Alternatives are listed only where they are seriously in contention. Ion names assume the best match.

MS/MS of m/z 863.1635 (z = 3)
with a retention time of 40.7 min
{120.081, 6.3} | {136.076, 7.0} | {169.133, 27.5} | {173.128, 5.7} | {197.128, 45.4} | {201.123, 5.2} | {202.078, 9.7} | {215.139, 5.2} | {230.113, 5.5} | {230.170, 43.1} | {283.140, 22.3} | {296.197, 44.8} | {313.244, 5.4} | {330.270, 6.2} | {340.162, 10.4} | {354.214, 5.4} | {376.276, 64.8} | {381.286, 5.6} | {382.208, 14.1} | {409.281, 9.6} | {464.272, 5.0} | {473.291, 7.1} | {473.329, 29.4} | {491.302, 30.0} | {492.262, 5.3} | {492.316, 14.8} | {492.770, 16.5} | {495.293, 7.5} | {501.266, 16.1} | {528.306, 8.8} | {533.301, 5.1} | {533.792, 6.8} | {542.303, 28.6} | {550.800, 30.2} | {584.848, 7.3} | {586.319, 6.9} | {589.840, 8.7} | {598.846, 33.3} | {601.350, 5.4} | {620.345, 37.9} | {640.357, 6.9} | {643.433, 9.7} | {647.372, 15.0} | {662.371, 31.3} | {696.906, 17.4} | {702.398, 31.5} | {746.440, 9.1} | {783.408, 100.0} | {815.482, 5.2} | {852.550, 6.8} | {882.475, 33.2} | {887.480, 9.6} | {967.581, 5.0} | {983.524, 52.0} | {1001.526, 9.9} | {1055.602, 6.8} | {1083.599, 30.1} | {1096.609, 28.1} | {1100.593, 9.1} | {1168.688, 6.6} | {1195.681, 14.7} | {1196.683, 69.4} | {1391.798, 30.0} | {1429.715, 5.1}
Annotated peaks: 783.41: y_4+ | 1196.68: b_9+ | 376.28: y_1+ | 983.52: y_6+ | 197.13: int PV | 296.20: int PVV | 230.17: intact tag | 620.35: y_3+ | 598.85: b_9++ | 882.48: y_5+ | 702.40: b_4+ | 1083.60: b_8+ | 491.30: y_2+ | 1391.80: y_10+ | 542.30: b_8++ | 1096.61: y_7+ | 169.13: int PV-CO | 283.14: int PGQ | 696.91: b_11++ | 492.77: b_7++ | 647.37: b_10++ | 1195.68: y_8+ | 382.21: int PGQV | 409.28: int VLPV | 746.44: b_12++ | 589.84: b_9-H2O++ | 495.29: int PGQVL | 473.29: y_2-H2O+ | 136.08: immonium Y | 1055.60: a_8+ | 533.79: b_8-NH3++ | 1168.69: a_9+ | 173.13: int TV-CO | 230.11: b_2+ | 601.35: int QDK[TMT6plex] | 492.26: y_6++ | 201.12: int TV | 215.14: int IT | 533.30: b_8-H2O++
Candidates, best first:
1) TQDK[TMT6plex]PGQVLPVVITVYEDK[TMT6plex] (very high)
PTMs: a TMT 6/10/11-plex tag on K4 and a TMT 6/10/11-plex tag on K19
Monoisotopic mass: 2586.4674 Da
Error: +0.5 ppm
Matched intensity: 78%
Backbone bonds with an ion: 14 of 18
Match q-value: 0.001

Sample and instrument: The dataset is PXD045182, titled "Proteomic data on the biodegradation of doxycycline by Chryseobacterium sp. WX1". The sample was taken from Chryseobacterium sp. P567. Sample details: strain: WX1; material: cells; time: 24 h; medium: doxycycline degradation medium. Protease: trypsin. For these measurements the instrument was Orbitrap Exploris 480 and fragmentation was done by HCD.